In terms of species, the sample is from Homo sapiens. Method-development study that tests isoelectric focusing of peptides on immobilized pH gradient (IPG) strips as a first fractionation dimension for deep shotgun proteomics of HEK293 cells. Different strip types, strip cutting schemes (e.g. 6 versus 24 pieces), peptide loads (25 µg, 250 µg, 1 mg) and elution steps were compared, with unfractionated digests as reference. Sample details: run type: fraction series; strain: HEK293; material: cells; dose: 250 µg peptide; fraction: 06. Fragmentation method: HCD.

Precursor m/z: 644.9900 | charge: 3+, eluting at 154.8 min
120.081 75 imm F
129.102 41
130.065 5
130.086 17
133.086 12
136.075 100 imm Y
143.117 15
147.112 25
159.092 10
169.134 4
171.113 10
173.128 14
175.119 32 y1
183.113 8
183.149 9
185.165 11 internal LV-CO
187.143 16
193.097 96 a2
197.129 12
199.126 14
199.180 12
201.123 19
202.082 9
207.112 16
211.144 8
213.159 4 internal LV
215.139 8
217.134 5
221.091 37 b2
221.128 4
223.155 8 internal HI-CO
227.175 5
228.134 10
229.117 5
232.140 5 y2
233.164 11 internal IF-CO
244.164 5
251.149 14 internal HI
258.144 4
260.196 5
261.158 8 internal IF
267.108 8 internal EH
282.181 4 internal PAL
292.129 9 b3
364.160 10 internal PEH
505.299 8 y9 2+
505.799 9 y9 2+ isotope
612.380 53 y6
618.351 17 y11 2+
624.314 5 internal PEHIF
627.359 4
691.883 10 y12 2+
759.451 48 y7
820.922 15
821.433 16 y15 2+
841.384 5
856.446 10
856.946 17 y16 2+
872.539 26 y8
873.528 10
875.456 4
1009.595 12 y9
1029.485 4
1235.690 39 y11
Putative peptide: GYAGSN[+0.9840]FPEHIFPALVGR
Probability: 0.95
Not ruled out: -
Chemical formula: C90H129N23O25; Monoisotopic mass: 1931.9530 Da; Precursor mass error: -2.5 ppm; Explained intensity: 65%; Bond coverage: 10 of 17; From protein: Actin-related protein 2 (ACTR2, P61160); Location: 21-38; Species: Homo sapiens; Neutral mass: 1931.948 Da; Residues whose order the peaks leave open: G1-Y2, G4-N6, P8-E9, P13-V16